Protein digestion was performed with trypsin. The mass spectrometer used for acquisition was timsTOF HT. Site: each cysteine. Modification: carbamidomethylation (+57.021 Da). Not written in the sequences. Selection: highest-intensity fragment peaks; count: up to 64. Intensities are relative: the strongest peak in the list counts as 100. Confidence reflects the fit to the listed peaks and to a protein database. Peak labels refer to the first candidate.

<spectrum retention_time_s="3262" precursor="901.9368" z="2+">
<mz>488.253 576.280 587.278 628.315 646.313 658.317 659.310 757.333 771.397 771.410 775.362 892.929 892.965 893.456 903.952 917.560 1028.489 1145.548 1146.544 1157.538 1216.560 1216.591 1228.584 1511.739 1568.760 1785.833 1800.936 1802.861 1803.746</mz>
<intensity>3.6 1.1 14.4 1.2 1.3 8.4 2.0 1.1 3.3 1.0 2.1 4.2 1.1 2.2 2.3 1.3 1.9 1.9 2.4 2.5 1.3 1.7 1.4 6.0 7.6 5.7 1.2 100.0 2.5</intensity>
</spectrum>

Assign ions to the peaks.
587.278,y5
658.317,y6
771.397,y7
1028.489,y9
1157.538,y10
1228.584,y11
1511.739,y14
1568.760,y15
488.253,b5
646.313,b7
775.362,b8
1145.548,b11
1216.591,b12
628.315,b7-18
892.929,precursor-18(2+)
1802.861,precursor
1146.544,b11 iso1

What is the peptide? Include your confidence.
- FSGPVSAEEQIAPDEAR, very strong

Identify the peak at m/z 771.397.
The ion at m/z 771.397 is y7, corresponding to the last 7 residues (IAPDEAR), charge 1+.